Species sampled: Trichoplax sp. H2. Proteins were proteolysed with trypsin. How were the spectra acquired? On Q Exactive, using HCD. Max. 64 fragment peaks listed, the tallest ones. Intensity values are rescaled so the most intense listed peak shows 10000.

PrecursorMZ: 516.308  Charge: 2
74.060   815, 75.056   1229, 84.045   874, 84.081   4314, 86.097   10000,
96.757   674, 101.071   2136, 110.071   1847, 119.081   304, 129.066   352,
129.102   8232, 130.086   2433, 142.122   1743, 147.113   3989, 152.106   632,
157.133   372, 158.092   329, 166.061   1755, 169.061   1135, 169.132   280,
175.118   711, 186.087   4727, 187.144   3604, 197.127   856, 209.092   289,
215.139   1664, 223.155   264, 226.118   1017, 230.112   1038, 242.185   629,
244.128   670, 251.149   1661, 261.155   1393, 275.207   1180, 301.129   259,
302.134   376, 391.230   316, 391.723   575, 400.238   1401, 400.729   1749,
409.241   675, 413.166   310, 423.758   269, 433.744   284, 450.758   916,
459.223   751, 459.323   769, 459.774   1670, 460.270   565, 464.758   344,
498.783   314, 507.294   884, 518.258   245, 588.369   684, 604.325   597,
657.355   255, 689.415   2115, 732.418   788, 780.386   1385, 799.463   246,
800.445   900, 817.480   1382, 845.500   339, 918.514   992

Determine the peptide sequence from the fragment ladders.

The precursor, m/z 516.308 with charge state 2+, has neutral mass 1030.601 Da.

y-ion ladder, read starting at the C-terminus, from H2O plus a proton (19.018):
y1 147.113: +128.095 = K
y2 275.207: +128.094 = K
y4 459.323: +184.116 = a gap (could be A + L/I, in either order)
y5 588.369: +129.046 = E
y6 689.415: +101.046 = T
y7 817.480: +128.065 = Q
y8 918.514: +101.034 = T
Step from the last y ion to MH+: 113.09 = L/I

So far the sequence reads LTQTE<184.116>KK, with masses in place of the unread parts. L = Leu or Ile.

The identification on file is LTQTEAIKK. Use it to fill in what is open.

The gap of 184.116 is AI, calculated 184.121.
Peptide mass: 1030.602 Da (calculated).

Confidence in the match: 99%
Explained peaks:
immonium T 74.060
immonium E-H2O 84.045
immonium K-NH3 84.081
immonium L/I 86.097
immonium Q 101.071
y1-H2O 129.102
y1-NH3 130.086
y1 147.113
a2 187.144
b2-H2O 197.127
b2 215.139
internal TQ 230.112
internal IK 242.185
y2 275.207
internal TEA 302.134
y7-H2O 2+ 400.238
y7-NH3 2+ 400.729
y7 2+ 409.241
y8-H2O 2+ 450.758
y4 459.323
precursor-H2O 2+ 507.294
y5 588.369
y6 689.415
y7-H2O 799.463
y7-NH3 800.445
y7 817.480
y8 918.514